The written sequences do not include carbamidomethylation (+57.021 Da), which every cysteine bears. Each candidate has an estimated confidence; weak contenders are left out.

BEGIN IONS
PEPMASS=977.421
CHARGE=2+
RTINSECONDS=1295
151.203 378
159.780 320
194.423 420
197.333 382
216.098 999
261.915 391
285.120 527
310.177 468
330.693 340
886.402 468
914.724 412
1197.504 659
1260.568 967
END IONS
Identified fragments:
310.177,y2 +YK
886.402,y7
1260.568,y10 +PYN
216.098,b2 +NT
285.120,b3-18
Proposed sequence: NTSYNNPYNNNANYYK
Match confidence: 90%
Also possible: none in contention
Chemical formula: C85H116N24O30; Intensity explained: 51%; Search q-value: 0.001; Observed mass: 1952.827 Da; Stretches of unproven order: N1-T2, S3-N6, P7-N9, N10-Y14, Y15-K16

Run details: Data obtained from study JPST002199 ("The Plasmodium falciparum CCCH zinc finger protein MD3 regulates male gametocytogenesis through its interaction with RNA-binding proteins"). Conditions of this sample: organism: Plasmodium falciparum. Proteins were subjected to digestion with trypsin. For these spectra the fragmentation method was HCD.